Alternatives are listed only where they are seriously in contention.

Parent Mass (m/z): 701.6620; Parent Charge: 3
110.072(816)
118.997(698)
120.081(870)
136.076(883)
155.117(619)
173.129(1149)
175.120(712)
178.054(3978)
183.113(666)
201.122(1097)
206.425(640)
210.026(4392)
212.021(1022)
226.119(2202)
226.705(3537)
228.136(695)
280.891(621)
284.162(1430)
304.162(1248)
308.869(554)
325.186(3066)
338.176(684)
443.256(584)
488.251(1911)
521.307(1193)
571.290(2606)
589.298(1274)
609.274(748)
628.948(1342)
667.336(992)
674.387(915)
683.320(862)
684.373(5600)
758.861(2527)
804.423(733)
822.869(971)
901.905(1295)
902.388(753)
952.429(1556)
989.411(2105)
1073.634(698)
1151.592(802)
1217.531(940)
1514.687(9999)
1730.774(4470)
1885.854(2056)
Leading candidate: LSTASEPSLEVSTHMNDER
Confidence in the match: 90%
PTMs: none; Theoretical neutral mass: 2101.9586 Da; Precursor error: +2.6 ppm; Intensity explained: 36%; Bond coverage: 8 of 18; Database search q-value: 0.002; Precursor neutral mass: 2101.964 Da; Peptide ends: one end was not made by the enzyme
Peak assignments:
immonium H 110.072
a2 173.129
y1 175.120
b2-H2O 183.113
b2 201.122
b3-H2O 284.162
y2 304.162
y10²⁺ 609.274
y7 902.388
y8 989.411
y10 1217.531
y13 1514.687
y15 1730.774
y17-NH3 1885.854

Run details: Organism(s): Homo sapiens. Recorded for this sample: material: cell lysate immunoprecipitate; genotype: USP20-Flag overexpression; treatment: anti-Flag (USP20-Flag) pull-down. Protein digestion was performed with trypsin. The data come from Orbitrap Exploris 480. Note that fragments of known charge are reported as if singly charged.